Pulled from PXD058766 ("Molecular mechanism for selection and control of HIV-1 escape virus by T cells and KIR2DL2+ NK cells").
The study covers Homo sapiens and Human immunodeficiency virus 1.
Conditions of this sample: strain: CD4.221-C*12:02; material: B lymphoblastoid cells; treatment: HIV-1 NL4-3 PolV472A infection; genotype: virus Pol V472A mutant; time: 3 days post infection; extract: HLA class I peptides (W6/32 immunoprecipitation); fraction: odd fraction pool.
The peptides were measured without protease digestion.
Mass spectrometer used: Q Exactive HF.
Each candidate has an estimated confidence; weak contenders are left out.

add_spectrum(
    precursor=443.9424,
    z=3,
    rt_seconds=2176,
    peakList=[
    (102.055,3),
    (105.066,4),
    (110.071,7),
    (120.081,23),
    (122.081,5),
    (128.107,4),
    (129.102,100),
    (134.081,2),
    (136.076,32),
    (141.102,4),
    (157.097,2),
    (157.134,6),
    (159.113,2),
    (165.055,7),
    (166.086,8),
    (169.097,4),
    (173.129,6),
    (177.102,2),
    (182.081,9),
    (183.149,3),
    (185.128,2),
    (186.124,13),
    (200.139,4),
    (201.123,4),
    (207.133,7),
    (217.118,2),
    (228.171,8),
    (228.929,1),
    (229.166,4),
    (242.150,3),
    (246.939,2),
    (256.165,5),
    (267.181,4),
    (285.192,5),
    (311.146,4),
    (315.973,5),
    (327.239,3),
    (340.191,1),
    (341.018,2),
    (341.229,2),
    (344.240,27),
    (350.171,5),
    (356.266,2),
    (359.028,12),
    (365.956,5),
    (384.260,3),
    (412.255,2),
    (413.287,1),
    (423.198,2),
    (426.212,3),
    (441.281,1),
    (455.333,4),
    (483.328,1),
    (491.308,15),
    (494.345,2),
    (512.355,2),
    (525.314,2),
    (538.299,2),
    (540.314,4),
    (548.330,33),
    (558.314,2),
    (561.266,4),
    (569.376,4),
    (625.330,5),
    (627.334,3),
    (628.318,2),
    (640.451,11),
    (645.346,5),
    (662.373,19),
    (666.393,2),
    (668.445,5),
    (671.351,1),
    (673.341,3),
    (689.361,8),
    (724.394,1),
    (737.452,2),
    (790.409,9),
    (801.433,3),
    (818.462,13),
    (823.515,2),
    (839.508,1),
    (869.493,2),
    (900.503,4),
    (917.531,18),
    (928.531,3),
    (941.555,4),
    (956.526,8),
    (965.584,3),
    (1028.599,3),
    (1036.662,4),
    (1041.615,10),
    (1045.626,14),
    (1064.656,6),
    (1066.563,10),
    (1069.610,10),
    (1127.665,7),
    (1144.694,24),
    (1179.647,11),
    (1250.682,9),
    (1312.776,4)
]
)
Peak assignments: 344.240 [y3] | 491.308 [y4] | 548.330 [y5] | 662.373 [y6] | 818.462 [y8] | 917.531 [y9] | 1045.626 [y10] | 1144.694 [y11] | 186.124 [b2] | 285.192 [b3] | 413.287 [b4] | 512.355 [b5] | 569.376 [b6] | 668.445 [b7] | 839.508 [b9] | 645.346 [y6-NH3] | 801.433 [y8-NH3] | 900.503 [y9-NH3] | 1028.599 [y10-NH3] | 1127.665 [y11-NH3] | 169.097 [b2-NH3] | 267.181 [b3-H2O] | 494.345 [b5-H2O] | 640.451 [a7] | 256.165 [internal VGV] | 327.239 [internal VKV] | 356.266 [internal KVK] | 384.260 [internal VKVG] | 455.333 [internal KVKV] | 120.081 [immonium F]
Possible sequences:
1) GKVKVGVNGFGRI-[-0.9840]: high
Error: +1.0 ppm
Explained intensity: 39%
Cleavages seen: 9 of 12
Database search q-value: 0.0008
From protein: Glyceraldehyde-3-phosphate dehydrogenase (GAPDH, P04406)
Residues: 2-14
Protein's organism: Homo sapiens
Observed mass: 1328.805 Da